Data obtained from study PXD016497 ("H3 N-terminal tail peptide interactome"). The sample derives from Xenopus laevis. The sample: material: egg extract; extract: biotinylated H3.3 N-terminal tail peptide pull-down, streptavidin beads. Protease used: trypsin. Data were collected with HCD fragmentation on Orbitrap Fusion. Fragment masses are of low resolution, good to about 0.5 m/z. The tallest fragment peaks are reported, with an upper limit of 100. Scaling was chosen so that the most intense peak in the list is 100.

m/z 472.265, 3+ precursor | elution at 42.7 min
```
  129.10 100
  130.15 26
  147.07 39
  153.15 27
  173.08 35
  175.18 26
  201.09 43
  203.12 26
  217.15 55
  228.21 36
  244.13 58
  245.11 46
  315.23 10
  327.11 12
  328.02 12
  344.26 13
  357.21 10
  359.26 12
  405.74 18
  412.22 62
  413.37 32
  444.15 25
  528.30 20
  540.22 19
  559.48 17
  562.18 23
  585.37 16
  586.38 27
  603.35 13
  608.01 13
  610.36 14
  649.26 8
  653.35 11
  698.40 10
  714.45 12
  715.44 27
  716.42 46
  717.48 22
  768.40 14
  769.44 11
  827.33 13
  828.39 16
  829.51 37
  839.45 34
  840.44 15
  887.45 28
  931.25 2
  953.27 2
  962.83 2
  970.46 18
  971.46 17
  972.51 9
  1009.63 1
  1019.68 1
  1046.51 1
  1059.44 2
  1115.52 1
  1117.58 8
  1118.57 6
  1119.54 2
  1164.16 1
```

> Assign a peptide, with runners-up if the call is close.
LSPFMADIKPAPK [confident, 99%]

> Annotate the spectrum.
129.10 is y1-H2O | 412.22 is y4 | 244.13 is y2 | 201.09 is b2 | 147.07 is y1 | 173.08 is a2 | 839.45 is y8 | 586.38 is b11 2+ | 540.22 is y5 | 970.46 is y9 | 405.74 is y11 3+ | 559.48 is y10 2+ | 840.44 is y8 iso1 | 768.40 is y7 | 608.01 is y11 2+ | 327.11 is y6 2+ | 653.35 is y6 | 315.23 is y3 | 1117.58 is y10 | 1118.57 is y10 iso1

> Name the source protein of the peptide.
Filamin-A isoform X1 (LOC108699999, A0A8J1LP05), residues 655 to 667 (other genes whose proteins hold it: 2).

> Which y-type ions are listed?
y1, y2, y3, y4, y5, y6, y7, y8, y9, y10 and y11.